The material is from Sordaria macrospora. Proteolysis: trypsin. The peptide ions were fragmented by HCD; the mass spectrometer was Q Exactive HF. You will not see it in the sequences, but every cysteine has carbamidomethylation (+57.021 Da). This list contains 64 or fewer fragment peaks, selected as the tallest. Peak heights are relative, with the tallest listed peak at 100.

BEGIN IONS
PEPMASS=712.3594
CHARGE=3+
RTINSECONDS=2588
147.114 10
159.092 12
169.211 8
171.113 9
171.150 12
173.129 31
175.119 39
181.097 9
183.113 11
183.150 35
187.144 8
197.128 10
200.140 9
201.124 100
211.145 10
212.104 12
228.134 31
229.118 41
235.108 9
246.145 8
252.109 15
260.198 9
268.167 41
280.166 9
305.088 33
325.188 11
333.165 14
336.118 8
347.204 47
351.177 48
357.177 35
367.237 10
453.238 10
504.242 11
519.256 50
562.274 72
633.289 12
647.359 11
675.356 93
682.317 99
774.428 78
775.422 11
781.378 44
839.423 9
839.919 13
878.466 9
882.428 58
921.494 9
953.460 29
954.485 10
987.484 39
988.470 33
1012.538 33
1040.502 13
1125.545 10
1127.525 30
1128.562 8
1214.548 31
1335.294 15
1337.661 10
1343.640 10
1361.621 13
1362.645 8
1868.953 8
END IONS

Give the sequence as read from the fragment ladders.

Precursor at m/z 712.3594 and 3+, hence neutral mass 2134.056 Da.

From a start of water plus a proton (19.018), the y ions read from the C-terminal end:
y1 175.119: +156.101 = R
y3 347.204: +172.085 = a gap (could be A + T, in either order)
y5 519.256: +172.052 = a gap (could be D + G, in either order)
y6 682.317: +163.061 = Y
y7 781.378: +99.061 = V
y8 882.428: +101.050 = T
y9 953.460: +71.032 = A
y10 1040.502: +87.042 = S
y11 1127.525: +87.023 = S
y12 1214.548: +87.023 = S
y13 1361.621: +147.073 = F
Beyond the last y ion, up to the whole peptide (MH+): 773.44 = a gap, not read here

We read the b series from the N-terminus, starting from a proton (1.007):
b2 252.109: +251.102 = a gap (could be H + N, in either order)
b3 351.177: +99.068 = V
b5 562.274: +211.097 = a gap (could be N + P, in either order)
b6 675.356: +113.082 = L/I
b7 774.428: +99.072 = V
b8 921.494: +147.066 = F

Result: [251.102]V[211.097]LVFSSSATVY[172.052][172.085]R, incomplete where a mass is shown. Any L could be I.

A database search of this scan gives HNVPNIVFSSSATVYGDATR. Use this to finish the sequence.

HN accounts for the 251.102 gap (calc. 251.102).
PN accounts for the 211.097 gap (calc. 211.096).
GD accounts for the 172.052 gap (calc. 172.048).
AT accounts for the 172.085 gap (calc. 172.085).
The whole peptide comes to 2134.044 Da, against 2134.056 measured.

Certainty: near certain, 99%
Assigned peaks:
internal TV-CO: 173.13
y1: 175.12
internal TV-H2O: 183.11
internal VP: 197.13
internal NI-CO: 200.14
internal TV: 201.12
internal PN: 212.10
internal NI: 228.13
internal FS: 235.11
b2: 252.11
internal PNI: 325.19
b3-H2O: 333.17
internal YGD: 336.12
y3: 347.20
b3: 351.18
y5: 519.26
b5: 562.27
a6: 647.36
b6: 675.36
y6: 682.32
b7: 774.43
y7: 781.38
y8: 882.43
b8: 921.49
y9: 953.46
y10: 1040.50
y11: 1127.53
y12: 1214.55
b13-NH3: 1337.66
y13-H2O: 1343.64
y13: 1361.62